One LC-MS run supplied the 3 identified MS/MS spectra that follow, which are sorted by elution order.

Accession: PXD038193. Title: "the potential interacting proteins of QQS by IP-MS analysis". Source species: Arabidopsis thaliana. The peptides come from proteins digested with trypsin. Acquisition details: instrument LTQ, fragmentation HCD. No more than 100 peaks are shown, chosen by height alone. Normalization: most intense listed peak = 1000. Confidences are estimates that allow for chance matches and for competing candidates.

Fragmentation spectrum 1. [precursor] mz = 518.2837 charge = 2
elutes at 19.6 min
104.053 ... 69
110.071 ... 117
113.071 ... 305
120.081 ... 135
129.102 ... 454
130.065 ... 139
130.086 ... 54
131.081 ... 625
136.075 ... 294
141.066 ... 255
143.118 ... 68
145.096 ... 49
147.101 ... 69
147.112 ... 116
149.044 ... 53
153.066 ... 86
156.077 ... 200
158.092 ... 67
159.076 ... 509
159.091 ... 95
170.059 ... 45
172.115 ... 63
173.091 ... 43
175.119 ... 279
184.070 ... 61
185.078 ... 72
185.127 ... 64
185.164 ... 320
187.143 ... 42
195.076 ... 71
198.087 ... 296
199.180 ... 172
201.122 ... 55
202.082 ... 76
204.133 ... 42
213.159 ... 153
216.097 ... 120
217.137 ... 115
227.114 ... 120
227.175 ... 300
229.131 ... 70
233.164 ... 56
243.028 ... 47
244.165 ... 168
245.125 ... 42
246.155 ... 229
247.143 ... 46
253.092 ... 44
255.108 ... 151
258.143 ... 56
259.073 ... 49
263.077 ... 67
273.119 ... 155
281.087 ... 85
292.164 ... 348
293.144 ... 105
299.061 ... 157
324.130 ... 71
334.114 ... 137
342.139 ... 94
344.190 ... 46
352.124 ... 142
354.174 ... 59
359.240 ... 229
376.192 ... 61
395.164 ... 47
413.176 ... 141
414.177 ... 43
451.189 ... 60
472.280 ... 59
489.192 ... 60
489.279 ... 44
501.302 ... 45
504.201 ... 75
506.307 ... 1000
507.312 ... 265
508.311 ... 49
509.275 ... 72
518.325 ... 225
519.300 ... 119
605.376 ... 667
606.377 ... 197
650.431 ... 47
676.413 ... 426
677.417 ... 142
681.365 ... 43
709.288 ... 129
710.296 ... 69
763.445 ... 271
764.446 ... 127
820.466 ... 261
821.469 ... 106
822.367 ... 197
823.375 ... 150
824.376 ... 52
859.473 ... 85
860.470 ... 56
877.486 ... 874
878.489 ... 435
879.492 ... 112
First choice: GTGGSAVFIAR 0.99
Explained intensity: 57%
Bond coverage: 9 of 10
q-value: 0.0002
Measured neutral mass: 1034.553 Da
Fragment matches: 506.307 y_4, 877.486 y_9, 605.376 y_5, 131.081 a_2, 159.076 b_2, 878.489 y_9 13C, 676.413 y_6, 198.087 b_3-H2O, 175.119 y_1, 763.445 y_7, 507.312 y_4 13C, 820.466 y_8, 141.066 b_2-H2O, 246.155 y_2, 359.240 y_3, 606.377 y_5 13C, 273.119 b_4, 255.108 b_4-H2O, 677.417 y_6 13C, 413.176 b_6-H2O, 120.081 immonium F, 764.446 y_7 13C, 216.097 b_3, 879.492 y_9 13C2, 821.469 y_8 13C, 342.139 b_5-H2O, 859.473 y_9-H2O, 202.082 int. GGS, 509.275 prec-H2O++, 229.131 y_2-NH3, 158.092 y_1-NH3, 185.127 int. IA, 184.070 int. GGS-H2O, 258.143 int. SAV, 860.470 y_9-H2O 13C, 508.311 y_4 13C2, 247.143 int. VF, 489.279 y_4-NH3, 414.177 b_6-H2O 13C, 245.125 a_4

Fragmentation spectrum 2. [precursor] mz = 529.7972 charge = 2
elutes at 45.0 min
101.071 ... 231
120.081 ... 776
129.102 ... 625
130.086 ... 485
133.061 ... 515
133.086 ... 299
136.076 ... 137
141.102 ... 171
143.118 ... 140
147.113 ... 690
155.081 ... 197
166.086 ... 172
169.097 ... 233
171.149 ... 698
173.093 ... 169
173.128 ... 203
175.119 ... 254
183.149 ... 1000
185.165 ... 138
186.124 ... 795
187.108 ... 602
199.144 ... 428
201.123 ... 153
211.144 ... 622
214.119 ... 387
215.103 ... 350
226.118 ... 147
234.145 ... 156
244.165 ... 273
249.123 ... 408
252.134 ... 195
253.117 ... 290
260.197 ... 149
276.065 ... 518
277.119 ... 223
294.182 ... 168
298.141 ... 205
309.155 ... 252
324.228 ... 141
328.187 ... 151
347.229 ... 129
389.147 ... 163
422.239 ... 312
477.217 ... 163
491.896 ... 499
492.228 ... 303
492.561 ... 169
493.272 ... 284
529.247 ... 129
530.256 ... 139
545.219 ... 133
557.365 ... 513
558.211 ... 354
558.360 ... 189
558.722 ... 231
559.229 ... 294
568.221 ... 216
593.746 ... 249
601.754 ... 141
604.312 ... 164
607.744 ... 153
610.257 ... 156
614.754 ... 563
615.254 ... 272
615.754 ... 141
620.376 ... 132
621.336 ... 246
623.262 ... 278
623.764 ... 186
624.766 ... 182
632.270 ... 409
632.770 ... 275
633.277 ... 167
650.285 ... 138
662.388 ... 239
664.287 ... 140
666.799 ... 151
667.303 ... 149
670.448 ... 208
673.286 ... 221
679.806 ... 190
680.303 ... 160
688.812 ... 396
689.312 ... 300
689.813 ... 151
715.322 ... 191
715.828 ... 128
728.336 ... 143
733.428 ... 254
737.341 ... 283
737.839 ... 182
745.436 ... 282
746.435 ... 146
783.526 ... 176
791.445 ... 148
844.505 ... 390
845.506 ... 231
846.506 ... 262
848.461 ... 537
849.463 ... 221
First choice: DC[Carbamidomethyl]LLPLISK 0.90
Explained intensity: 13%
Bond coverage: 6 of 8
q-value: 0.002
Measured neutral mass: 1057.580 Da
Fragment matches: 147.113 y_1, 129.102 y_1-H2O, 276.065 b_2, 557.365 y_5, 130.086 y_1-NH3, 670.448 y_6, 783.526 y_7, 389.147 b_3, 234.145 y_2, 347.229 y_3

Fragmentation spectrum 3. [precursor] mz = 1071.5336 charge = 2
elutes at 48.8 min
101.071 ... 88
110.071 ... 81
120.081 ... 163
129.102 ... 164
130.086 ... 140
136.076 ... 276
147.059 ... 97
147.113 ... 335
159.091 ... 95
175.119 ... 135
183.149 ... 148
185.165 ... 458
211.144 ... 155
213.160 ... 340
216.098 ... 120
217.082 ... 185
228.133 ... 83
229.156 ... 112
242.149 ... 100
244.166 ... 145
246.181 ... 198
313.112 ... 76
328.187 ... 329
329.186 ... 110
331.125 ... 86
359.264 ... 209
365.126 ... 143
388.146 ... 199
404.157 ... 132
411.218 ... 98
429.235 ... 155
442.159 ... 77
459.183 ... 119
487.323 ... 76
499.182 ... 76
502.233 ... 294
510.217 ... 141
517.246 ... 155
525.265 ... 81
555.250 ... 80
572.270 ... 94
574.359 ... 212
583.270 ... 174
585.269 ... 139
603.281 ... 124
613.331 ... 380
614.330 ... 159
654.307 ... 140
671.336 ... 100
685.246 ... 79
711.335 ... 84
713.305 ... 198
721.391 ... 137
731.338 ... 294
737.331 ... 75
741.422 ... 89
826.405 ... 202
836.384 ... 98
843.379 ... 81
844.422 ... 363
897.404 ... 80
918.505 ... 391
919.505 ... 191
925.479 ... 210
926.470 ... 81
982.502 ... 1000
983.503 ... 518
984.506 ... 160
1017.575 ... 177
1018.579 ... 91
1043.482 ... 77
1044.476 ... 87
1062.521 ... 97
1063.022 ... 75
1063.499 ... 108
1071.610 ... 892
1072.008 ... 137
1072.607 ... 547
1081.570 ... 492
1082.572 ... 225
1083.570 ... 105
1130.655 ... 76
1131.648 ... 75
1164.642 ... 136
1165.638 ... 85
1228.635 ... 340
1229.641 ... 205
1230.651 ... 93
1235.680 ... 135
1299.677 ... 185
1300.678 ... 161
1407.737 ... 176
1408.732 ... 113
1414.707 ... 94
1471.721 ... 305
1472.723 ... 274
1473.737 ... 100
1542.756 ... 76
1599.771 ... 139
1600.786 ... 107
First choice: LVDTNGAGDAFVGGFM[Oxidation]SQLVK 0.99
Explained intensity: 61%
Bond coverage: 18 of 20
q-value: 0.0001
Measured neutral mass: 2141.053 Da
Fragment matches: 982.502 y_9, 983.503 y_9 13C, 1081.570 y_10, 185.165 a_2, 918.505 y_9-CH4SO, 1228.635 y_11, 213.160 b_2, 147.113 y_1, 328.187 b_3, 1471.721 y_14, 1472.723 y_14 13C, 1082.572 y_10 13C, 574.359 y_5, 925.479 y_8, 359.264 y_3, 1229.641 y_11 13C, 388.146 int. DTNG, 246.181 y_2, 919.505 y_9-CH4SO 13C, 217.082 int. DT, 1299.677 y_12, 1017.575 y_10-CH4SO, 583.270 b_6-NH3, 129.102 y_1-H2O, 120.081 immonium F, 1300.678 y_12 13C, 984.506 y_9 13C2, 429.235 b_4, 130.086 y_1-NH3, 654.307 b_7-NH3, 1599.771 y_16, 721.391 y_6, 1164.642 y_11-CH4SO, 1235.680 y_12-CH4SO, 216.098 int. TN, 229.156 y_2-NH3, 1600.786 y_16 13C, 1083.570 y_10 13C2, 1473.737 y_14 13C2, 671.336 b_7, 242.149 int. QL, 411.218 b_4-H2O, 1062.521 prec-H2O++, 1414.707 y_13, 1230.651 y_11 13C2, 1018.579 y_10-CH4SO 13C, 101.071 immonium Q, 1044.476 b_11-H2O 13C, 331.125 int. DTN, 1165.638 y_11-CH4SO 13C, 711.335 b_8-NH3, 843.379 b_9, 525.265 b_5-H2O, 1043.482 b_11-H2O, 487.323 y_4, 313.112 int. DTN-H2O, 1542.756 y_15, 1063.022 prec-H2O++ 13C